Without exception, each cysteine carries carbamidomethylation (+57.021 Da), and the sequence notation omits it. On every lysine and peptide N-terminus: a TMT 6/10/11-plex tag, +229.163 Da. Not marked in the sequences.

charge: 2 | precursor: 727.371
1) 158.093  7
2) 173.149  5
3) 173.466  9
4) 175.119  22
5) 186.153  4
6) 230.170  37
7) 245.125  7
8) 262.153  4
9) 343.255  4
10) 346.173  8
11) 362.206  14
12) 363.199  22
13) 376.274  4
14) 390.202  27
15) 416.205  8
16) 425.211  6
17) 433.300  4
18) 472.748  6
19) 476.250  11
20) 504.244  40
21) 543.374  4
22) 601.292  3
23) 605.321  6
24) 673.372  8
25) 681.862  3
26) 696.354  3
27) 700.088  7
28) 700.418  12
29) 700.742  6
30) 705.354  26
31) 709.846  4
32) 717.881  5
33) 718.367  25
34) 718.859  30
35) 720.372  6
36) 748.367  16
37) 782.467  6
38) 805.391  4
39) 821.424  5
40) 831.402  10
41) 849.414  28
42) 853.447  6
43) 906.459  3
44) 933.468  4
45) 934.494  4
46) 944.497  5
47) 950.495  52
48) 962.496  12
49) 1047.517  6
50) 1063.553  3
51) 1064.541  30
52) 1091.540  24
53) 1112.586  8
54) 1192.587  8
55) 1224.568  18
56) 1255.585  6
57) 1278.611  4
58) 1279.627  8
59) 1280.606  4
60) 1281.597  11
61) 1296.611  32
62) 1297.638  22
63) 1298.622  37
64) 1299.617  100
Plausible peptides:
- CNPFTLETSR	99%
Modifications: only the fixed ones | Cleavages seen: 9 of 9 | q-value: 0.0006 | Protein match: Pherophorin domain-containing protein (CHLRE_11g483351v5, A0A2K3D8X3) | Location: 21-30 | Protein's organism: Chlamydomonas reinhardtii | Measured neutral mass: 1452.727 Da | Specificity: one end was not made by the enzyme
Peaks accounted for:
y1-NH3 158.093
y1 175.119
tag ion 230.170
y2-NH3 245.125
y2 262.153
y3-NH3 346.173
a1 362.206
y3 363.199
b1 390.202
a2 476.250
b2 504.244
b3 601.292
y5 605.321
prec-H2O^2+ 718.367
prec-NH3^2+ 718.859
a4 720.372
b4 748.367
a5 821.424
b5-H2O 831.402
b5 849.414
y7 853.447
y8-NH3 933.468
y8 950.495
b6 962.496
y9-NH3 1047.517
y9 1064.541
b7 1091.540
b8 1192.587
b9 1279.627

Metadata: The origin of the sample is Chlamydomonas reinhardtii. The study examines extracellular vesicles released by the green microalga Chlamydomonas reinhardtii at different growth stages and under nitrogen depletion. EV proteomes were compared across logarithmic growth, nitrogen depletion and plateau (stationary) stage cultures, each in triplicate. Conditions of this sample: material: extracellular vesicles from culture medium. For digestion, trypsin was used. Acquisition details: instrument Orbitrap Fusion, fragmentation HCD.